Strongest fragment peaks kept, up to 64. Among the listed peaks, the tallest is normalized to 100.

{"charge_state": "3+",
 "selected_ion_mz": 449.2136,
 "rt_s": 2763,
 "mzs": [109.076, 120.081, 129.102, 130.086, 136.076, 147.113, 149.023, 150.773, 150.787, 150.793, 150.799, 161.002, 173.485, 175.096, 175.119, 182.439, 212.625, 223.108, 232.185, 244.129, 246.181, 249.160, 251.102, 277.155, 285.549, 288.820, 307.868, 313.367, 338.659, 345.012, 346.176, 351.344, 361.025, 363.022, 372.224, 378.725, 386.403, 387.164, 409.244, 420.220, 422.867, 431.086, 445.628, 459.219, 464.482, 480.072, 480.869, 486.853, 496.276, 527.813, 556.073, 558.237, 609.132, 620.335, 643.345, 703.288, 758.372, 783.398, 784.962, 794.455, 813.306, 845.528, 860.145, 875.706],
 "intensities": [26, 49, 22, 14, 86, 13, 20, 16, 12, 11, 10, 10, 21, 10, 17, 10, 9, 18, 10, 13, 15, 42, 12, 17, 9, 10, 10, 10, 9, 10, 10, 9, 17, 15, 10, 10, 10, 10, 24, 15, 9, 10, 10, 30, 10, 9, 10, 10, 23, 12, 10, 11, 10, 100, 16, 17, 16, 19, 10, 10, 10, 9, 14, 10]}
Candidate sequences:
#1 KDGSAEDFSYVK (99%)
Precursor error: -0.6 ppm | Bonds covered: 8 of 11 | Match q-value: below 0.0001 | Source protein: Uncharacterized protein (CHLRE_02g085950v5, A0A2K3E0W8) | Location: 157-168 | Residues the ladder does not order: K1-D2, G3-A5
Fragment matches: {"120.08": "imm F", "129.10": "y1-H2O", "130.09": "y1-NH3", "136.08": "imm Y", "147.11": "y1", "244.13": "b2", "246.18": "y2", "409.24": "y3", "459.22": "b5", "496.28": "y4", "643.35": "y5", "703.29": "b7", "758.37": "y6"}

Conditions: Organism of origin: Chlamydomonas reinhardtii. Sample details: material: soluble secretome of mating gametes; extract: SDS-PAGE gel slice, tryptic digest. The peptides result from digestion with trypsin. The measurements were made on Orbitrap Fusion.